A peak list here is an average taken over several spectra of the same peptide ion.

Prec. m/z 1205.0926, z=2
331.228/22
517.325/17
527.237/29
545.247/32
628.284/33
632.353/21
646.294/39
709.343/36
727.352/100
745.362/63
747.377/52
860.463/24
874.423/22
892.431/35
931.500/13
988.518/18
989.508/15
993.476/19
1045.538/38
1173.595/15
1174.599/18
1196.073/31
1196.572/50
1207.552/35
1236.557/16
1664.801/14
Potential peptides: {"DGTGTLTVFTNEQGGAIDDSVIAK": "99%"}
PTMs: none
Molecular formula: C102H165N27O40
Calculated mass: 2408.1707 Da
Backbone bonds with an ion: 15 of 23
Order not shown by the fragments: D1-T5, N11-E12, S20-V21, I22-K24
Annotation: y3 +IAK 331.228 | y5 +SV 517.325 | y6 +D 632.353 | y7 +D 747.377 | y8 +I 860.463 | y9 +A 931.500 | y10 +G 988.518 | y11 +G 1045.538 | y12 +Q 1173.595 | y16 1664.801 | y19^2 +LTV 989.508 | b6 545.247 | b7 +T 646.294 | b8 +V 745.362 | b9 +F 892.431 | b10 +T 993.476 | b12 +NE 1236.557 | b6-H2O 527.237 | b7-H2O 628.284 | b8-H2O 727.352 | b9-H2O 874.423 | prec-H2O^2 1196.073 | prec-NH3^2 1196.572 | y12 M+1 1174.599

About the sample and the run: Source organism: Zea mays. Fragmentation | CID.